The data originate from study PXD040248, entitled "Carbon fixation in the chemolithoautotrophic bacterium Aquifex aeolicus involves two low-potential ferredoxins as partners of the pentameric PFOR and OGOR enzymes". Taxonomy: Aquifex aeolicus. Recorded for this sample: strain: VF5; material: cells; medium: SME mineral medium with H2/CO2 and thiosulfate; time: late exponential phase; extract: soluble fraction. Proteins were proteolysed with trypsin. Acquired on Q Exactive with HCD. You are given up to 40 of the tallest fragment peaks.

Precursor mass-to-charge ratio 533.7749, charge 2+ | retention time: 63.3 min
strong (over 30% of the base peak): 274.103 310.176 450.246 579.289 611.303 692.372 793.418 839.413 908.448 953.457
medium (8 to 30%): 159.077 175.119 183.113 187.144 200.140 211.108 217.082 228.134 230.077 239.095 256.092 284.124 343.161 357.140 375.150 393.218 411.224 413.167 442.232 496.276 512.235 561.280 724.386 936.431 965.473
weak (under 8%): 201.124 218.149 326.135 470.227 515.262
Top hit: LNDIDSVYK
Conf.: 0.99
Formula: C47H75N11O17
Error: +0.9 ppm
Protein: Acetylornithine aminotransferase (argD, O66442)
Protein's organism: Aquifex aeolicus
Ions assigned: 200.140 [a2] | 211.108 [b2-NH3] | 228.134 [b2] | 230.077 [ND internal] | 310.176 [y2] | 326.135 [b3-NH3] | 343.161 [b3] | 496.276 [y4] | 611.303 [y5] | 724.386 [y6] | 839.413 [y7] | 936.431 [y8-NH3] | 953.457 [y8]
Looks chimeric with: TGDTIEGFAR (2+, m/z 533.76): 159.077 [b2] | 175.119 [y1] | 274.103 [b3] | 375.150 [b4] | 450.246 [y4] | 579.289 [y5] | 692.372 [y6] | 793.418 [y7] | 908.448 [y8] | 965.473 [y9]